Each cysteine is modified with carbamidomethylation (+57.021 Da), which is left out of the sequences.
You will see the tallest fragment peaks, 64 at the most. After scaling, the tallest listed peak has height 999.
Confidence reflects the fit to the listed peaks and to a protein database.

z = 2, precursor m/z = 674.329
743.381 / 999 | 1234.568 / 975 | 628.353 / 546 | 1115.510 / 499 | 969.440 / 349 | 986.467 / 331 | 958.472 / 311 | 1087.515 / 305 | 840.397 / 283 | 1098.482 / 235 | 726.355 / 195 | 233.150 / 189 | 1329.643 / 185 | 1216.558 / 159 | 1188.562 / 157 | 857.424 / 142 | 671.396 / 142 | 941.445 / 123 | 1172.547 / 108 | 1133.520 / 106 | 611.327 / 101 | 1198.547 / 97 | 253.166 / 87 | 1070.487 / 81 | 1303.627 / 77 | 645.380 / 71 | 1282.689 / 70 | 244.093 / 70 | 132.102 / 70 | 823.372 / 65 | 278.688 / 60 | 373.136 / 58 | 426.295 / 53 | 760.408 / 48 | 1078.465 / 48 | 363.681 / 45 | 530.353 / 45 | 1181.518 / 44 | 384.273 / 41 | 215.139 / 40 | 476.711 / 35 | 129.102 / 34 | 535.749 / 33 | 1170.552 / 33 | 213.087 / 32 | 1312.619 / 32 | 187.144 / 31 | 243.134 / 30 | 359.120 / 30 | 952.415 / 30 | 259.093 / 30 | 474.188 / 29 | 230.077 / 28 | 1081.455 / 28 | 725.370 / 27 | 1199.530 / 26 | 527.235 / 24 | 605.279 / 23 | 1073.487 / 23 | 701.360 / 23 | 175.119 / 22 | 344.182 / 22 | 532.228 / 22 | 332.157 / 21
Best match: IRRSDDNEETL (prob. 99%)
Molecular formula: C53H90N18O23; Bonds covered: 9 of 10; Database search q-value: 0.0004; Species: Caenorhabditis elegans; Measured neutral mass: 1346.643 Da
Peak labels:
y1 132.102
y2 233.150
y5 605.279
y9 1078.465
y10 1234.568
b3 426.295
b5 628.353
b6 743.381
b7 857.424
b8 986.467
b9 1115.510
b10 1216.558
y2-H2O 215.139
y3-H2O 344.182
b2-NH3 253.166
b5-NH3 611.327
b6-H2O 725.370
b6-NH3 726.355
b6-NH3++ 363.681
b7-NH3 840.397
b8-NH3 969.440
b9-NH3 1098.482
b10-H2O 1198.547
b10-NH3 1199.530
a8 958.472
a9 1087.515
a10 1188.562
int DN 230.077
int NE 244.093
int EE 259.093
int DNE 359.120
int NEE 373.136
int NEET 474.188

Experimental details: This sample is of Caenorhabditis elegans origin. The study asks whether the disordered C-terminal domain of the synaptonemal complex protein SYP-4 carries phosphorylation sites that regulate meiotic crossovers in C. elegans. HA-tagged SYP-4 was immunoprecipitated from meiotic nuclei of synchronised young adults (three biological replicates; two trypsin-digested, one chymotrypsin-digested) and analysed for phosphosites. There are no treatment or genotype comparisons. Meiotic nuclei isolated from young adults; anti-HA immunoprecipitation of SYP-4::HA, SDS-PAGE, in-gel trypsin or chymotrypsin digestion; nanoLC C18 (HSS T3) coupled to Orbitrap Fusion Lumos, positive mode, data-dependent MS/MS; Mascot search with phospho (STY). Recorded for this sample: strain: syp-4::ha(ie29); gfp::cosa-1(meIs8); genotype: HA-tagged SYP-4, GFP-tagged COSA-1; material: meiotic nuclei from germline; time: young adult (48 hours after L1); medium: peptone-enriched nematode growth medium with E. coli OP50; treatment: bait: anti-HA antibody (SYP-4::HA); extract: anti-HA immunoprecipitation, in-gel digestion. The peptides come from proteins digested with chymotrypsin.